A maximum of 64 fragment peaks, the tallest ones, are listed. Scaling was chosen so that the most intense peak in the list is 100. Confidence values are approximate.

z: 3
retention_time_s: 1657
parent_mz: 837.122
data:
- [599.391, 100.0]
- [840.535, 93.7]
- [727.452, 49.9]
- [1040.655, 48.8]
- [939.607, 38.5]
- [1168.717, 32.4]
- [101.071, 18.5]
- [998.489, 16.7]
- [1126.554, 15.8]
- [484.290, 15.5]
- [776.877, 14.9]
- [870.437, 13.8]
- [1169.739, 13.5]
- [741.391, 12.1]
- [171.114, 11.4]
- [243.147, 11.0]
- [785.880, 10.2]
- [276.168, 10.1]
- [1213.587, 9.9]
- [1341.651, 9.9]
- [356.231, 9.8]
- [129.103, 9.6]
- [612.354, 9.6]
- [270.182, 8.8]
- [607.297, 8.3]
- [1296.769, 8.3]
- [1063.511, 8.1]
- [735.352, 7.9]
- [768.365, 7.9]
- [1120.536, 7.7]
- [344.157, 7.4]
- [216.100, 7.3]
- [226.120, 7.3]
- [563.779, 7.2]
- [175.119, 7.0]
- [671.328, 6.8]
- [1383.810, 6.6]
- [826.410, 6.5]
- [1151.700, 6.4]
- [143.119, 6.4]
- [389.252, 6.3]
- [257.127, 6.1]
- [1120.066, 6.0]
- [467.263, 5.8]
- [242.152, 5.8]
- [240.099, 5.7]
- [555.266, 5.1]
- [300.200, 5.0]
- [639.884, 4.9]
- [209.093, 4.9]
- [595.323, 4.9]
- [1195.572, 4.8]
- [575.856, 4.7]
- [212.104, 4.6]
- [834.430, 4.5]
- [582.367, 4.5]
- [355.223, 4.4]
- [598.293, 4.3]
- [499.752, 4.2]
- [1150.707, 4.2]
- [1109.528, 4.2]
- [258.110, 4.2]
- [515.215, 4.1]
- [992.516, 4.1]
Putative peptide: NKLQQEEQQSQQTVLQPLLTR
Confidence: 0.99
Mods: none | Elemental formula: C106H181N33O37 | Calculated monoisotopic mass: 2508.3296 Da | Intensity explained: 87% | Backbone bonds with an ion: 18 of 20 | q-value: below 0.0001 | From protein: Molecular chaperone Skp (C3Y92_03375, A0A4P6HIT8) | Precursor neutral mass: 2508.344 Da | Order not shown by the fragments: N1-K2, P17-L18
Peak labels: y_1 = 175.119, y_2 = 276.168, y_3 = 389.252, y_5 = 599.391, y_5^2 = 300.200, y_6 = 727.452, y_7 = 840.535, y_8 = 939.607, y_9 = 1040.655, y_10 = 1168.717, y_11 = 1296.769, y_12 = 1383.810, b_2 = 243.147, b_3 = 356.231, b_4 = 484.290, b_5 = 612.354, b_6 = 741.391, b_7 = 870.437, b_8 = 998.489, b_8^2 = 499.752, b_9 = 1126.554, b_9^2 = 563.779, b_10 = 1213.587, b_10^2 = 607.297, b_11 = 1341.651, b_11^2 = 671.328, b_12^2 = 735.352, b_13^2 = 785.880, y_5-NH3 = 582.367, y_6-H2O^2 = 355.223, y_10-H2O = 1150.707, y_10-H2O^2 = 575.856, y_11-H2O^2 = 639.884, b_2-NH3 = 226.120, b_4-NH3 = 467.263, b_5-NH3 = 595.323, b_9-NH3 = 1109.528, b_9-NH3^2 = 555.266, b_10-H2O = 1195.572, b_10-H2O^2 = 598.293, b_13-H2O^2 = 776.877, b_14-H2O^2 = 826.410, internal-QS = 216.100, internal-QE-H2O = 240.099, internal-LQ = 242.152, internal-QQ = 257.127, internal-QE = 258.110, internal-QQS = 344.157, internal-QQEE = 515.215, Q immonium = 101.071

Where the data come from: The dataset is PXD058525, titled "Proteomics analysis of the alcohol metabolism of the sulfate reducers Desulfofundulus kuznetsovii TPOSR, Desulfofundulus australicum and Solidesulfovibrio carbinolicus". Sample conditions: material: cells; genotype: wild type; treatment: electron donor: ethanol; dose: 20 mM; medium: sulfate basal medium with cobalt and vitamin B12; time: mid-exponential phase. The proteins were cleaved with trypsin. Instrument = Orbitrap Exploris 480; fragmentation = HCD.